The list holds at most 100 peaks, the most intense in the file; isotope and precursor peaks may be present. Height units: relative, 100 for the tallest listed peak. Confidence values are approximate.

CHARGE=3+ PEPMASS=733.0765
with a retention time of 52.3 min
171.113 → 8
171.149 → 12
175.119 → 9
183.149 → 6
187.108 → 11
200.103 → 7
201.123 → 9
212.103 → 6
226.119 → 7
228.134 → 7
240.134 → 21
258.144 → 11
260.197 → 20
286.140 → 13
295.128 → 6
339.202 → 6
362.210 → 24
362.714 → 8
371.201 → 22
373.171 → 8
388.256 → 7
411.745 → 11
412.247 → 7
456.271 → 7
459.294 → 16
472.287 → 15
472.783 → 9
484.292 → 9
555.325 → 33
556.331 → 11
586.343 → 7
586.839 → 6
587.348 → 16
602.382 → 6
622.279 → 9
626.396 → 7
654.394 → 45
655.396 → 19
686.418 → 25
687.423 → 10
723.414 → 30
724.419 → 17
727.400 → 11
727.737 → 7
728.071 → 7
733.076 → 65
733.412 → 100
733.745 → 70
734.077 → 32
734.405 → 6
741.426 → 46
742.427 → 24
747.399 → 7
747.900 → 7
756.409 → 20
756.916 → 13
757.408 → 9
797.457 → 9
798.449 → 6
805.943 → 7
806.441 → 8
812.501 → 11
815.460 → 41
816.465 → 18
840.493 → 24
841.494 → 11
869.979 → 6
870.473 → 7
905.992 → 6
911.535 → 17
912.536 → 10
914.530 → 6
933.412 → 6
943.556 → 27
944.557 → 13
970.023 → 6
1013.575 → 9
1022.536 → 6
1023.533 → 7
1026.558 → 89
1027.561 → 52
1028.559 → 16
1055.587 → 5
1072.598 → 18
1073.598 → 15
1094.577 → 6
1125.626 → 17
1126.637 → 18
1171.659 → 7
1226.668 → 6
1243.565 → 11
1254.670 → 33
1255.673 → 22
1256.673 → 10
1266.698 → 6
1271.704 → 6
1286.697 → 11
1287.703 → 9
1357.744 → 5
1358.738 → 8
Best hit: RVDLAVSVADVEKEVQAQLK
Probability correct: 99%
Molecular formula: C95H165N27O32
Calculated mass: 2196.2114 Da
Precursor error: -1.7 ppm
Explained intensity: 89%
Backbone bonds with an ion: 16 of 19
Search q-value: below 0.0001
Neutral mass: 2196.208 Da
Stretches of unproven order: R1-D3, L19-K20
Fragment matches:
- 171.113: int AV
- 187.108: int VS
- 200.103: int QA
- 228.134: int VQ
- 240.134: int EK-18
- 258.144: int EK
- 260.197: y2
- 286.140: int VAD
- 362.210: b7-18^2
- 362.714: b7-18^2 M+1
- 371.201: b3
- 373.171: int SVAD
- 388.256: y3
- 411.745: b8-18^2
- 412.247: b8-18^2 M+1
- 456.271: b9^2
- 459.294: y4
- 472.287: y8^2
- 484.292: b4
- 555.325: b5
- 556.331: b5 M+1
- 586.343: y10^2
- 586.839: y10^2 M+1
- 587.348: y5
- 626.396: a6
- 654.394: b6
- 655.396: b6 M+1
- 686.418: y6
- 687.423: y6 M+1
- 723.414: b7-18
- 724.419: b7-18 M+1
- 727.400: parent-17^3
- 727.737: parent-17^3 M+1
- 728.071: parent-17^3 M+2
- 733.076: parent^3
- 733.412: parent^3 M+1
- 733.745: parent^3 M+2
- 734.077: parent^3 M+3
- 741.426: b7
- 742.427: b7 M+1
- 747.399: b14-18^2
- 747.900: b14-18^2 M+1
- 756.409: b14^2
- 756.916: b14^2 M+1
- 797.457: y7-18
- 798.449: y7-17
- 805.943: b15^2
- 806.441: b15^2 M+1
- 812.501: a8
- 815.460: y7
- 816.465: y7 M+1
- 840.493: b8
- 841.494: b8 M+1
- 869.979: b16^2
- 911.535: b9
- 912.536: b9 M+1
- 943.556: y8
- 944.557: y8 M+1
- 1026.558: b10
- 1027.561: b10 M+1
- 1028.559: b10 M+2
- 1055.587: y9-17
- 1072.598: y9
- 1073.598: y9 M+1
- 1125.626: b11
- 1126.637: b11 M+1
- 1171.659: y10
- 1226.668: a12
- 1254.670: b12
- 1255.673: b12 M+1
- 1256.673: b12 M+2
- 1286.697: y11
- 1287.703: y11 M+1
- 1357.744: y12
- 1358.738: y12 M+1

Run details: Cleavage enzyme: trypsin. The experiment used Q Exactive as its mass spectrometer.